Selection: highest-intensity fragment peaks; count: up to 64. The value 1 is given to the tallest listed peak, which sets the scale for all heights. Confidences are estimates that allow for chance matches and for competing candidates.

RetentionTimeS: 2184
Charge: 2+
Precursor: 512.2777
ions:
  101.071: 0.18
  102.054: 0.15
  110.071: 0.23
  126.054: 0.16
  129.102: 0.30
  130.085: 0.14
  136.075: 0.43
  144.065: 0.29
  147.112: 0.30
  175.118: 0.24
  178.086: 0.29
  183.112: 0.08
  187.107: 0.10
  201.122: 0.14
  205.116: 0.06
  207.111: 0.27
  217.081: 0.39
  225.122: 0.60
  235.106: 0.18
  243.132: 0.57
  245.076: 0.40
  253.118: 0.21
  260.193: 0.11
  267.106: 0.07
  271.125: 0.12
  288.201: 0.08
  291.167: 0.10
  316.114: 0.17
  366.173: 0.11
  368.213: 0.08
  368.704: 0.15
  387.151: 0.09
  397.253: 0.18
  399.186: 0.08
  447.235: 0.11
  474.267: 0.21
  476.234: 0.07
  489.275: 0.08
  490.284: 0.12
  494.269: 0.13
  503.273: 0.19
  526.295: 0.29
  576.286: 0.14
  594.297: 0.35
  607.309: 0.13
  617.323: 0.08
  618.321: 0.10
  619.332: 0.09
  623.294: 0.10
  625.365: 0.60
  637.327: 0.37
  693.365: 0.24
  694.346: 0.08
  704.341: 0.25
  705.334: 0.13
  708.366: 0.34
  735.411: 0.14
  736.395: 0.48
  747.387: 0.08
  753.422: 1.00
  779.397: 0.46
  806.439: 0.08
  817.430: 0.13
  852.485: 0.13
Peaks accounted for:
101.071,Q immonium
102.054,E immonium
110.071,H immonium
129.102,y1-H2O
130.085,y1-NH3
144.065,a1
147.112,y1
243.132,a2
253.118,b2-H2O
260.193,y2
271.125,b2
366.173,internal VEH
368.213,y6-H2O^2
368.704,y6-NH3^2
397.253,y3
399.186,b3
503.273,parent-H2O^2
526.295,y4
625.365,y5
735.411,y6-H2O
736.395,y6-NH3
753.422,y6
852.485,y7
Call: (+42.01)-EVQVEHIK
Assignment confidence: almost certain, 99%
Mods: acetylation on the N-terminus | Elemental formula: C45H74N12O15 | Intensity explained: 44% | Bond coverage: 7 of 7 | Protein match: Carboxymethylenebutenolidase homolog (CMBL, Q96DG6) | Position in protein: 24-31 | Protein's organism: Homo sapiens

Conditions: Biological source: Homo sapiens. The proteins underwent trypsin digestion. The fragmentation method was HCD.